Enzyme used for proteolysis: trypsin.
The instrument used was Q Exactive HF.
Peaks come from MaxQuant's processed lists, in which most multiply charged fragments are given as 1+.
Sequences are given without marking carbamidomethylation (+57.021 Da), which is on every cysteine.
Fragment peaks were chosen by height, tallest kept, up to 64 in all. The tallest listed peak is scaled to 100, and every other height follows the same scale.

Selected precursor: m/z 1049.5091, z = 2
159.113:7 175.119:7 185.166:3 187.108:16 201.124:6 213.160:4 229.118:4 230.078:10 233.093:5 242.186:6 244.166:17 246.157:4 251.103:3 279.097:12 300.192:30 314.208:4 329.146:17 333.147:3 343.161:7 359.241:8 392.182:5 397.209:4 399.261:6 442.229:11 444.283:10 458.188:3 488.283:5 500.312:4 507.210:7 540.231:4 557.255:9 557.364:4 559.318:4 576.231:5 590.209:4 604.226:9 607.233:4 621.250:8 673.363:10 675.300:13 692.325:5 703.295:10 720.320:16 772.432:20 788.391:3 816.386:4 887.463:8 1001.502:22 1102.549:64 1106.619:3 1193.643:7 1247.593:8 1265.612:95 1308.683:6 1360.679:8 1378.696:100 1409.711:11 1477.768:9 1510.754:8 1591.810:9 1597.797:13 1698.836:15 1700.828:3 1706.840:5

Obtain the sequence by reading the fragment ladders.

The 2+ precursor ion, m/z 1049.5091, has neutral mass 2097.004 Da.

For the y series, read from the C-terminus and start from water plus a proton (19.018):
y1 175.119: +156.101 = R
y2 246.157: +71.038 = A
y3 359.241: +113.084 = L/I
y4 488.283: +129.042 = E
y5 559.318: +71.035 = A
y6 673.363: +114.045 = N
y7 772.432: +99.069 = V
y8 887.463: +115.031 = D
y9 1001.502: +114.039 = N
y10 1102.549: +101.047 = T
y11 1265.612: +163.063 = Y
y12 1378.696: +113.084 = L/I
y13 1477.768: +99.072 = V
y14 1591.810: +114.042 = N
y15 1706.840: +115.030 = D
How far from the last y ion to MH+? 391.17 = an open gap

The b-ion series, read from the N-terminus, with a start of 1.007 (one proton):
b2 279.097: +278.090 = a gap that could be D + Y, or F + M, or M + M(+15.99)
b3 392.182: +113.085 = L/I
b4 507.210: +115.028 = D
b5 621.250: +114.040 = N
b6 720.320: +99.070 = V

Reading, N- to C-terminus: [gap 278.090]LDNVLYTNDVNAELAR (unresolved stretches are given as masses). Leu and Ile weigh the same, so both are written L.

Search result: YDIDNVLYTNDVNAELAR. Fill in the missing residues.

278.090 = YD (calculated 278.090)
Its calculated mass is 2097.001 Da, and the precursor gives 2097.004.

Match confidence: 0.99
Fragment annotation: 175.119 [y1+], 185.166 [VL-CO internal], 201.124 [DI-CO internal], 213.160 [VL internal], 229.118 [DI internal], 230.078 [DN internal], 246.157 [y2+], 251.103 [a2+], 279.097 [b2+], 329.146 [DNV internal], 343.161 [IDN internal], 359.241 [y3+], 392.182 [b3+], 442.229 [IDNV internal], 458.188 [DIDN internal], 488.283 [y4+], 507.210 [b4+], 559.318 [y5+], 604.226 [b5-NH3+], 621.250 [b5+], 673.363 [y6+], 692.325 [a6+], 703.295 [b6-NH3+], 720.320 [b6+], 772.432 [y7+], 816.386 [b7-NH3+], 887.463 [y8+], 1001.502 [y9+], 1102.549 [y10+], 1247.593 [y11-H2O+], 1265.612 [y11+], 1360.679 [y12-H2O+], 1378.696 [y12+], 1477.768 [y13+], 1591.810 [y14+], 1706.840 [y15+]